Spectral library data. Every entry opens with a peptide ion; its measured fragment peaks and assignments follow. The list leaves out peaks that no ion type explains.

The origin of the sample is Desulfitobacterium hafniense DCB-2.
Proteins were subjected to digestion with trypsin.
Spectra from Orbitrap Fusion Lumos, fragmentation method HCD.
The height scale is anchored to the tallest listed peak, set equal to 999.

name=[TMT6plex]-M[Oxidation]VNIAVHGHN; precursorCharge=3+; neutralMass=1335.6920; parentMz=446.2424
Mass	Abundance	annotation
110.072	999	immonium H
133.062	98	y1
230.172	307	tag ion
232.606	107	y4(2+)
253.095	74	y2-NH3
270.122	388	y2
294.159	66	internal VHG
308.175	82	internal AVH
327.144	288	y3
332.150	86	internal HGH
377.209	561	b1
412.280	193	b2-CH4SO
431.219	65	y8(2+)
464.204	259	y4
476.279	275	b2
526.324	553	b3-CH4SO
563.273	119	y5
590.322	579	b3
634.311	105	y6
639.408	146	b4-CH4SO
675.412	104	a4
703.407	127	b4
710.445	135	b5-CH4SO
774.443	97	b5
//
Confidence: 99%

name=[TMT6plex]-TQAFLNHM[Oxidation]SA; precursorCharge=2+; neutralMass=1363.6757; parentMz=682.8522
Mass	Abundance	annotation
110.072	879	immonium H
120.082	111	immonium F
159.078	43	y2-H2O
207.081	25	internal M[Oxidation]S-CO
224.116	68	internal NH-CO
228.136	25	internal LN
230.172	151	tag ion
235.076	38	internal M[Oxidation]S
252.111	89	internal NH
260.126	29	y3-CH4SO
285.104	52	internal HM[Oxidation]
303.226	35	a1
306.115	34	y3-H2O
324.125	38	y3
331.221	122	b1
397.186	72	y4-CH4SO
431.286	50	a2
441.270	27	b2-H2O
459.281	233	b2
461.185	28	y4
502.323	129	a3
512.779	65	b7-NH3(2+)
521.293	109	b7(2+)
530.319	562	b3
649.393	205	a4
650.853	25	parent-CH4SO(2+)
677.388	880	b4
762.478	99	a5
790.473	573	b5
876.522	161	a6
886.509	39	b6-H2O
904.517	999	b6
1013.578	22	a7
1024.551	30	b7-NH3
1041.578	28	b7
//
Confidence: 99%

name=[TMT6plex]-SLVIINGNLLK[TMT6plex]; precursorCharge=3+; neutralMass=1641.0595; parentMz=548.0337
Mass	Abundance	annotation
144.078	22	internal NG-CO
172.073	83	internal NG
200.141	51	internal IN-CO
228.137	79	internal IN
230.173	347	tag ion
285.159	38	internal ING
286.118	38	internal NGN
289.210	23	a1
317.206	120	b1
376.280	782	y1
402.295	44	a2
430.291	299	b2
489.365	767	y2
501.365	88	a3
529.361	999	b3
602.451	163	y3
614.450	52	a4
642.446	893	b4
699.465	36	y4-NH3
716.493	28	y4
755.530	184	b5
756.485	31	y5-NH3
773.517	51	y5
869.572	45	b6
870.533	54	y6-NH3
887.561	67	y6
926.598	39	b7
1023.618	54	b8-NH3
1040.640	73	b8
//
Confidence: 99%

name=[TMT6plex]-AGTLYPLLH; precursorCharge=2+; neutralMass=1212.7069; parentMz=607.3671
Mass	Abundance	annotation
110.072	328	immonium H
136.077	205	immonium Y
156.078	999	y1
183.151	59	internal PL-CO
211.146	73	internal PL
230.173	86	tag ion
251.153	70	y2-H2O
269.164	169	y2
273.215	32	a1
301.211	30	b1
358.232	30	b2
431.288	89	a3
459.282	386	b3
544.373	159	a4
554.357	32	b4-H2O
572.368	681	b4
707.437	209	a5
735.433	793	b5
832.485	82	b6
917.576	75	a7
945.572	185	b7
//
Confidence: 99%

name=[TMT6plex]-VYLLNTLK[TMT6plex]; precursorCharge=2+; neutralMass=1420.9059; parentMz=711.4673
Mass	Abundance	annotation
136.077	48	immonium Y
228.136	28	internal LN
230.172	999	tag ion
249.162	28	internal YL-CO
277.157	40	internal YL
301.246	342	a1
329.185	19	internal LNT
329.242	475	b1
376.279	314	y1
464.312	82	a2
489.364	166	y2
492.306	486	b2
577.396	93	a3
590.412	163	y3
605.391	426	b3
687.430	42	y4-NH3
690.480	37	a4
702.952	38	parent-NH3(2+)
704.456	238	y4
718.476	235	b4
804.523	22	a5
817.541	209	y5
832.520	197	b5
905.572	40	a6
915.557	57	b6-H2O
930.627	130	y6
933.568	118	b6
1046.652	58	b7
1093.690	252	y7
//
Confidence: 99%